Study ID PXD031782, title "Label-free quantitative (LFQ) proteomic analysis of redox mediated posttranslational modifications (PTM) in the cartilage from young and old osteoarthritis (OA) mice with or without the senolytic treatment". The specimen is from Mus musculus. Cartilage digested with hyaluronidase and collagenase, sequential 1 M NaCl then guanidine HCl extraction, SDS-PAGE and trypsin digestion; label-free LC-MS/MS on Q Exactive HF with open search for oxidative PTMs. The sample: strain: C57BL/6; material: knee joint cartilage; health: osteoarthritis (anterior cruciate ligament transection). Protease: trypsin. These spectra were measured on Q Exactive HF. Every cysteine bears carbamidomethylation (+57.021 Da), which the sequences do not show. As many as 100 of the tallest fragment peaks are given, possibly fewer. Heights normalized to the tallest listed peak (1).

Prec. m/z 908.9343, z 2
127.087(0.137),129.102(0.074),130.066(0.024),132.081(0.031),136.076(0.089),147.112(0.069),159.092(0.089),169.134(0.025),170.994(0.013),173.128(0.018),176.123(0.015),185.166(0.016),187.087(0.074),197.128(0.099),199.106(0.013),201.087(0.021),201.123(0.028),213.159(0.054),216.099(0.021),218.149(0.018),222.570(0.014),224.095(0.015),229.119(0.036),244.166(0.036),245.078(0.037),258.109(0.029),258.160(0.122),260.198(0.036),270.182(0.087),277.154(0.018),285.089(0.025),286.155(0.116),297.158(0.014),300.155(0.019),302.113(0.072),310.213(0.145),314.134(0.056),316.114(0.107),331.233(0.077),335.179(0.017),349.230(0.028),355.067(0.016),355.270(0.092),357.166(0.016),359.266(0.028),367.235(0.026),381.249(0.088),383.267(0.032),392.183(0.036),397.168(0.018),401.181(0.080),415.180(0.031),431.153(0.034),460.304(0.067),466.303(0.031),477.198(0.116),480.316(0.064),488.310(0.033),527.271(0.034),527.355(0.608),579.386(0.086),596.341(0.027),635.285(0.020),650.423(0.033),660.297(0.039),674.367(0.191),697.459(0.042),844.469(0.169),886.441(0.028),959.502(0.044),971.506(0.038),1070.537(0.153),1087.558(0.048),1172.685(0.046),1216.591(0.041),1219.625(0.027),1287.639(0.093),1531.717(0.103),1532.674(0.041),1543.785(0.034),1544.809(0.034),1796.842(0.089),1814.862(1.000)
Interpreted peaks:
* 129.102 = y1-H2O
* 147.112 = y1
* 159.092 = Imm-W
* 258.160 = a2
* 260.198 = y2
* 286.155 = b2
* 300.155 = internal IGE
* 316.114 = internal DEA
* 359.266 = y3
* 401.181 = b3
* 415.180 = internal GEEV
* 431.153 = internal WDE
* 488.310 = y4
* 674.367 = y6
* 844.469 = y8
* 959.502 = y9
* 1070.537 = y10-NH3
* 1087.558 = y10
* 1216.591 = y11
* 1287.639 = y12
* 1531.717 = y14
Best match: VWDEAEQDGIGEEVLK
Estimated probability: 0.99
PTMs: none
Molecular formula: C79H121N19O30
Theoretical neutral mass: 1815.8527 Da
Error: +0.8 ppm
Intensity explained: 28%
Bond coverage: 12 of 15
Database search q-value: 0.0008
Protein's organism: Mus musculus
Neutral mass: 1815.854 Da